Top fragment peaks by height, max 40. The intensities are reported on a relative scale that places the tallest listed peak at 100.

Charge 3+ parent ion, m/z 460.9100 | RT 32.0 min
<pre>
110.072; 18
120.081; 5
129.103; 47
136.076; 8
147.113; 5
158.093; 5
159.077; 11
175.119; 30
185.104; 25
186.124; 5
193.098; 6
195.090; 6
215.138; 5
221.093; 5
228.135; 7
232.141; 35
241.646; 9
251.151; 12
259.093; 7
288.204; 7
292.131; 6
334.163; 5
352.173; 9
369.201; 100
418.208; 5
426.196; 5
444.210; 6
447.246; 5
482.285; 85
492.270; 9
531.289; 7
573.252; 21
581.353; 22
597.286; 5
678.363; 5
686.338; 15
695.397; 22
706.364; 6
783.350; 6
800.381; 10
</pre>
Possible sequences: {"N[+0.9840]AKEEINVLHGR": "very likely"}
PTMs: deamidation on N1 | Formula: C58H97N19O20 | Calculated monoisotopic mass: 1379.7157 Da | Precursor error: -5.5 ppm | Intensity explained: 76% | Residues the ladder does not order: N1-E4
Annotation:
y1+	175.119
y2+	232.141
y3+	369.201
y3++	185.104
y4+	482.285
y4++	241.646
y5+	581.353
y6+	695.397
b4+	444.210
b5+	573.252
b6+	686.338
b7+	800.381
y1-NH3+	158.093
y3-NH3+	352.173
b4-H2O+	426.196
b7-NH3+	783.350
a2+	159.077
internal HG	195.090
internal IN	228.135
internal LH	251.151
internal EE	259.093
H immonium	110.072

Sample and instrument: The biological source of the sample is Homo sapiens. The proteins were cleaved with trypsin. Precursor fragmentation: HCD.